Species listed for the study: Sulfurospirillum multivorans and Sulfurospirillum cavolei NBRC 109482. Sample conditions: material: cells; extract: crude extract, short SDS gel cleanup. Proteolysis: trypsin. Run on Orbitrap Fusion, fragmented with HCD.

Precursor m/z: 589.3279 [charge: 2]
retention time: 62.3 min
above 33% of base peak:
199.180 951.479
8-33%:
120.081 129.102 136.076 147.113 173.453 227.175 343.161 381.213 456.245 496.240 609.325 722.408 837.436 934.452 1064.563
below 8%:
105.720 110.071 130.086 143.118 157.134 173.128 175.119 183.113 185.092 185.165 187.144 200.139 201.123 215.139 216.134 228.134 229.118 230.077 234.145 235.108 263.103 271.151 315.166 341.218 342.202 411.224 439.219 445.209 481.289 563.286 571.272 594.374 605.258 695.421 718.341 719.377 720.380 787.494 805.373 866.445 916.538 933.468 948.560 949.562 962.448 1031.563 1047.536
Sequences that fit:
* IINDILDFSK, probability 0.99
Modifications: none | Molecular formula: C54H88N12O17 | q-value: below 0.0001
Ions assigned: 147.113 is y1 | 234.145 is y2 | 381.213 is y3 | 496.240 is y4 | 609.325 is y5 | 722.408 is y6 | 837.436 is y7 | 951.479 is y8 | 1064.563 is y9 | 227.175 is b2 | 341.218 is b3 | 456.245 is b4 | 129.102 is y1-H2O | 130.086 is y1-NH3 | 216.134 is y2-H2O | 933.468 is y8-H2O | 934.452 is y8-NH3 | 1047.536 is y9-NH3 | 439.219 is b4-NH3 | 199.180 is a2 | 200.139 is int. IN-CO | 201.123 is int. DI-CO | 228.134 is int. IN | 229.118 is int. DI | 230.077 is int. ND | 235.108 is int. FS | 263.103 is int. DF | 342.202 is int. DIL | 343.161 is int. IND | 120.081 is Imm-F